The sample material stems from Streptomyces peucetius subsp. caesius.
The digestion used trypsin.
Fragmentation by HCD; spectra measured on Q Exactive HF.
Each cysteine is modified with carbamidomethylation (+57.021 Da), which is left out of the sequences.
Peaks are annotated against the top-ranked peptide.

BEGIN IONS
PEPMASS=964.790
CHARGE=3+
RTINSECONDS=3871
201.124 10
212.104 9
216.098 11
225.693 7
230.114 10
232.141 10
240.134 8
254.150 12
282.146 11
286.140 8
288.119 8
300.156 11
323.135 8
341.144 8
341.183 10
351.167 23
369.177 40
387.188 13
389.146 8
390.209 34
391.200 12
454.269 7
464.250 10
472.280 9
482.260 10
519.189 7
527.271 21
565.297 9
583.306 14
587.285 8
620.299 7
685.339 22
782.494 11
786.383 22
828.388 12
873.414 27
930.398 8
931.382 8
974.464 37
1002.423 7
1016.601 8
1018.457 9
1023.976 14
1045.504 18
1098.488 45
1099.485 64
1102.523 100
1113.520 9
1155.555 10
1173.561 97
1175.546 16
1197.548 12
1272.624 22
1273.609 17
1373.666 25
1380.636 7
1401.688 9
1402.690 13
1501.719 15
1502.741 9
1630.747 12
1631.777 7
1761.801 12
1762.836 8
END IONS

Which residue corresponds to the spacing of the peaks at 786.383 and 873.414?
The match is serine (S): gap 87.031, residue mass 87.032.

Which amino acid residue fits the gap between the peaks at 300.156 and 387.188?
Spacing 87.032 -> serine (S), residue mass 87.032.

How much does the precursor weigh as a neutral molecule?
With 1.00728 as the proton mass, (m/z − 1.00728) × 3 = 2891.348 Da.

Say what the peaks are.
- 1102.523: y12
- 1173.561: y13
- 369.177: b4-H2O
- 974.464: y10
- 390.209: y4
- 873.414: y9
- 1373.666: y15
- 685.339: y7
- 1272.624: y14
- 786.383: y8
- 527.271: y5
- 1045.504: y11
- 1501.719: y16
- 1023.976: y21^2+
- 583.306: b6-H2O
- 387.188: b4
- 828.388: b8-H2O
- 1761.801: y18
- 282.146: b3-H2O
- 300.156: b3
- 216.098: TN internal
- 201.124: LS internal
- 232.141: y2
- 230.114: QT internal
- 1155.555: y13-H2O
- 482.260: b5-H2O
- 212.104: QT-H2O internal
- 1113.520: b11-H2O
- 1018.457: b10
- 587.285: y13^2+
- 389.146: MEQ internal
- 286.140: GDI internal

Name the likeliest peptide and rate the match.
EGLSLTNMGDIMEQTVAGATSTGTHGTGR
ID confidence: 99%
Close rivals: -